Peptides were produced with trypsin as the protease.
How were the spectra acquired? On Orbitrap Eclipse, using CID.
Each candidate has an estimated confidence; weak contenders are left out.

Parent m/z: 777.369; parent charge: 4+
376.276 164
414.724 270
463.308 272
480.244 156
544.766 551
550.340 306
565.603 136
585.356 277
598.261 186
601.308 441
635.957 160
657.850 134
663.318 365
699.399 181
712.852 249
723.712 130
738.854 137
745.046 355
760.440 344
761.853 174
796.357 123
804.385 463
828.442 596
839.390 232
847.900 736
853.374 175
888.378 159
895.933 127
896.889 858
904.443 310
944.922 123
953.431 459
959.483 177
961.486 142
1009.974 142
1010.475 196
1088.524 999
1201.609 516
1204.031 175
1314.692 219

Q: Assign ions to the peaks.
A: {"376.28": "y1 +K[TMT6plex]", "463.31": "y2 +S", "663.32": "y9++", "712.85": "y10++ +V", "796.36": "y11++ +S[Phospho]", "853.37": "y12++ +N", "896.89": "y13++ +S", "598.26": "y13+++", "953.43": "y14++ +I", "635.96": "y14+++", "1009.97": "y15++ +I", "585.36": "b3 +[TMT6plex]-NQI", "699.40": "b4 +N", "828.44": "b5 +E", "959.48": "b6 +M", "1088.52": "b7 +E", "1201.61": "b8 +I", "1314.69": "b9 +I", "804.39": "y12-H3PO4++", "847.90": "y13-H3PO4++", "888.38": "y13-NH3++", "904.44": "y14-H3PO4++", "944.92": "y14-NH3++", "1010.48": "y15++ isotope"}

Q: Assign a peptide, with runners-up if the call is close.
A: [TMT6plex]-NQINEMEIISNS[Phospho]VEENHDTHSK[TMT6plex]
Chance of being right: 90%
Close rivals: [TMT6plex]-NQINEMEIISNSVEENHDT[Phospho]HSK[TMT6plex] - 5%

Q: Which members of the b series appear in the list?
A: b3, b4, b5, b6, b7, b8 and b9.